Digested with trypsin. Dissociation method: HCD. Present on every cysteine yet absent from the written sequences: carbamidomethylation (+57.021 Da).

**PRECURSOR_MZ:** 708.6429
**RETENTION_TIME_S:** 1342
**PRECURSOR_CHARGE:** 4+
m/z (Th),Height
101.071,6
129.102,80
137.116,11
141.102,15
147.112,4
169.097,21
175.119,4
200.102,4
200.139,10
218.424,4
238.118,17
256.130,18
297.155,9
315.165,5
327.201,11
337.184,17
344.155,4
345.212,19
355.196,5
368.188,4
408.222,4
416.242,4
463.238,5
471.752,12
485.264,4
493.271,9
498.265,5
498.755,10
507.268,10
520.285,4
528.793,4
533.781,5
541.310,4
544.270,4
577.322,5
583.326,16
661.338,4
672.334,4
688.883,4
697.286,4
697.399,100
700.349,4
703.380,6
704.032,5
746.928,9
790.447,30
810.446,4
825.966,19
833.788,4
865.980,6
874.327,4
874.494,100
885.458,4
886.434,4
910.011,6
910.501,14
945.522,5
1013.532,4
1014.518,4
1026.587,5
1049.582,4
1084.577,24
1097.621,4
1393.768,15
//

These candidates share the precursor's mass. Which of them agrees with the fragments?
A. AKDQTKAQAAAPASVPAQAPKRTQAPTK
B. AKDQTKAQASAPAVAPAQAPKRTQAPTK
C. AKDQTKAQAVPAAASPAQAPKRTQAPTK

A, sequence AKDQTKAQAAAPASVPAQAPKRTQAPTK. Series b and y, matched ions: 19 for A, 11 for B and 11 for C.

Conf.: 0.99
Annotation: 101.071 = immonium Q, 129.102 = y1-H2O+, 141.102 = int AP-CO, 147.112 = y1+, 169.097 = int AP, 200.102 = int AQ, 200.139 = b2+, 238.118 = int PAS-H2O, 256.130 = int PAS, 297.155 = b3-H2O+, 315.165 = b3+, 327.201 = y3-H2O+, 345.212 = y3+, 355.196 = int PASV, 463.238 = b9-NH3++, 471.752 = b9++, 498.265 = b10-H2O++, 498.755 = b10-NH3++, 507.268 = b10++, 533.781 = b11-H2O++, 544.270 = b5+, 583.326 = y17+++, 661.338 = b14-H2O++, 688.883 = y13-NH3++, 697.399 = y13++, 746.928 = y14++, 790.447 = y15++, 825.966 = y16++, 865.980 = y17-NH3++, 874.494 = y17++, 910.011 = y18++, 945.522 = y19++, 1013.532 = b10+, 1026.587 = y9+, 1084.577 = b11+, 1393.768 = y13+